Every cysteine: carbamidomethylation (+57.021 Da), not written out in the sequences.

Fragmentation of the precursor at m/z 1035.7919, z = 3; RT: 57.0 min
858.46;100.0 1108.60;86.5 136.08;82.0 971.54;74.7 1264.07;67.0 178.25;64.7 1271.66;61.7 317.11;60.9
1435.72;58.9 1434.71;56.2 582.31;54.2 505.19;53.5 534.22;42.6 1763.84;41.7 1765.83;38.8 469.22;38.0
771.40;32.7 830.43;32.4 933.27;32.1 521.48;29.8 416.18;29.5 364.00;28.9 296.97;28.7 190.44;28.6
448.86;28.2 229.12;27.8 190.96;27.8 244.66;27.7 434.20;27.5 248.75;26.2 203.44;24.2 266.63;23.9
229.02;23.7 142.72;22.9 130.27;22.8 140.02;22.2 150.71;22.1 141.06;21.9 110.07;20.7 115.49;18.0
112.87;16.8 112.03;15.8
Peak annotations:
m/z 469.22: y3 +YMR
m/z 582.31: y4 +L
m/z 858.46: y6 +YL
m/z 971.54: y7 +L
m/z 1108.60: y8 +H
m/z 1271.66: y9 +Y
m/z 1434.71: y10 +Y
m/z 1763.84: y13 +DDV
m/z 1264.07: y19²⁺
m/z 416.18: b4
m/z 317.11: internal SDN
m/z 505.19: internal PDYE
m/z 110.07: H immonium
m/z 136.08: Y immonium
m/z 1435.72: y10 M+1
Best hit: VSDNYPDYEQMDDVYYHLYLLYMR (strong)
Theoretical neutral mass: 3104.3572 Da | Precursor error: -1.1 ppm | Share of listed intensity explained: 54% | Precursor neutral mass: 3104.354 Da | Order not shown by the fragments: V1-N4, P6-M11, D12-V14, Y19-L20, Y22-R24

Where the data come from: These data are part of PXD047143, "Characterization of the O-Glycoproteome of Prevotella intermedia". Sample from Prevotella intermedia ATCC 25611 = DSM 20706. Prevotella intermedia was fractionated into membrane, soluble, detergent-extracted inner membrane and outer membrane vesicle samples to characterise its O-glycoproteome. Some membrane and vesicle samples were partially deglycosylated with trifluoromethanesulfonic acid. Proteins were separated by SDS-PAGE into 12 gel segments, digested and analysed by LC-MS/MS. Recorded for this sample: strain: ATCC 25611. The enzyme used for digestion was trypsin. Data were collected on Orbitrap Fusion Lumos.